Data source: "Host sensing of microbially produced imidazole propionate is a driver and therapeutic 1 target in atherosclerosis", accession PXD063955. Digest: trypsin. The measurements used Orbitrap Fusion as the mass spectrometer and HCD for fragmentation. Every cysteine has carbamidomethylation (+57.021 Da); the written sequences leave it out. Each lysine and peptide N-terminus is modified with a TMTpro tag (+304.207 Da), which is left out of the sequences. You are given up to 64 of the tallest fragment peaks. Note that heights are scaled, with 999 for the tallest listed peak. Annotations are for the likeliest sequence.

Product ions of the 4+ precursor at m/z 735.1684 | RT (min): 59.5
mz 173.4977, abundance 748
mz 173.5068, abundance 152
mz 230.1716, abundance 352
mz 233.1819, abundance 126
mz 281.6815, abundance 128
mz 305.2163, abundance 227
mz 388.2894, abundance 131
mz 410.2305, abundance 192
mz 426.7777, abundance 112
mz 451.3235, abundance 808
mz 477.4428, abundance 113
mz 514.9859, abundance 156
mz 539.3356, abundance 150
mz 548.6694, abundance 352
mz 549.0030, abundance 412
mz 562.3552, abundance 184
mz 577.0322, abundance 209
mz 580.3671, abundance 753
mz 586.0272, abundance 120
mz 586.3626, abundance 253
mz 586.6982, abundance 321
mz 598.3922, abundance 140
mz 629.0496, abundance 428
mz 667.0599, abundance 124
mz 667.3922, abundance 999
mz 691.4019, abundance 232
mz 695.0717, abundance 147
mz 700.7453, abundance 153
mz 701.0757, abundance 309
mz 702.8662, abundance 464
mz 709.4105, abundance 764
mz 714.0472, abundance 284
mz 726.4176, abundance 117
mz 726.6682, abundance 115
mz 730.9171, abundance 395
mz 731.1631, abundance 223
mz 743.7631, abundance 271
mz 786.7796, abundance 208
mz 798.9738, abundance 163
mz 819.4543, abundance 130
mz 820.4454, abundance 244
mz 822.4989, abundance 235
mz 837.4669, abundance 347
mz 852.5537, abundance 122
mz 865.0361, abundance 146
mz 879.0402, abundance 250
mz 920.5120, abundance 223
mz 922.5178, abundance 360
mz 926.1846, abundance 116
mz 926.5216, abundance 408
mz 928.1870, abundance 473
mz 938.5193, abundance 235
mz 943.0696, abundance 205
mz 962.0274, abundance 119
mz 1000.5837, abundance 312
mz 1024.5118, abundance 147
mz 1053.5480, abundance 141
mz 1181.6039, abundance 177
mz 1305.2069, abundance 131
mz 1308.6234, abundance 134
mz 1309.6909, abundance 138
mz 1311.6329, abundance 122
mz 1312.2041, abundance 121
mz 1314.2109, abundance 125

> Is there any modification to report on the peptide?
The answer is no.

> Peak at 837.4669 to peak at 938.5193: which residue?
Peak-to-peak difference 101.0524; matches threonine (T), residue mass 101.0477.

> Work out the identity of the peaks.
| m/z | ion |
|---|---|
| 451.32 | y1 +K |
| 580.37 | y2 +E |
| 709.41 | y3 +E |
| 837.47 | y4 +Q |
| 938.52 | y5 +T |
| 1053.55 | y6 +D |
| 1181.60 | y7 +Q |
| 852.55 | b2 +KD |
| 426.78 | b2++ |
| 514.99 | b5+++ +KEE |
| 822.50 | b6++ +T |
| 548.67 | b6+++ |
| 879.04 | b7++ +I |
| 586.36 | b7+++ |
| 943.07 | b8++ +Q |
| 629.05 | b8+++ |
| 1000.58 | b9++ +D |
| 667.39 | b9+++ |
| 701.08 | b10+++ +T |
| 743.76 | b11+++ +Q |
| 786.78 | b12+++ +E |
| 562.36 | y2-H2O |
| 281.68 | y2-H2O++ |
| 691.40 | y3-H2O |
| 819.45 | y4-H2O |
| 820.45 | y4-NH3 |
| 410.23 | y4-H2O++ |
| 920.51 | y5-H2O |
| 730.92 | parent-NH3++++ |
| 305.22 | whole tag |
| 549.00 | b6+++ isotope |
| 586.70 | b7+++ isotope |
| 731.16 | parent-NH3++++ isotope |

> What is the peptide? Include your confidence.
KDKEETIQDTQEEK, probability 0.99

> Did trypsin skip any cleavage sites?
No cut occurred after K1 and K3, so the count is 2.